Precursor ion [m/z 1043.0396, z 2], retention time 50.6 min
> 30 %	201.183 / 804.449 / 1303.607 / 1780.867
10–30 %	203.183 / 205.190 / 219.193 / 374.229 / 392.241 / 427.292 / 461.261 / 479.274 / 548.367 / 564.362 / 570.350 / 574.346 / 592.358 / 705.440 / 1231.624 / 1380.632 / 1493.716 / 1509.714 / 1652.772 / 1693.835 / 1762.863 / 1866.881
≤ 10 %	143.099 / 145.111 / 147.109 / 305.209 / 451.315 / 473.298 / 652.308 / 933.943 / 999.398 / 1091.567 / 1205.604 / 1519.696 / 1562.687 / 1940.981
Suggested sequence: (+304.21)-SSLIC(+58.01)QATDFSPK(+304.21) with a sodium ion in place of a proton (+21.982 Da) (unlocalised) 40%
Neutral mass: 2084.065 Da
Fragment assignments:
305.21: intact tag
392.24: b1
451.32: y1
461.26: b2-H2O
479.27: b2
548.37: y2
564.36: a3
574.35: b3-H2O
592.36: b3
705.44: b4
1091.57: y7
1303.61: b9
1380.63: y9
1493.72: y10
1519.70: b11-H2O
1693.84: y12

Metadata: This sample is of Bos taurus origin. Recorded for this sample: material: serum; extract: abundant protein depletion (ProteoMiner), tryptic peptides. The sample was digested using trypsin. The instrument was LTQ Orbitrap, and the fragmentation method was HCD.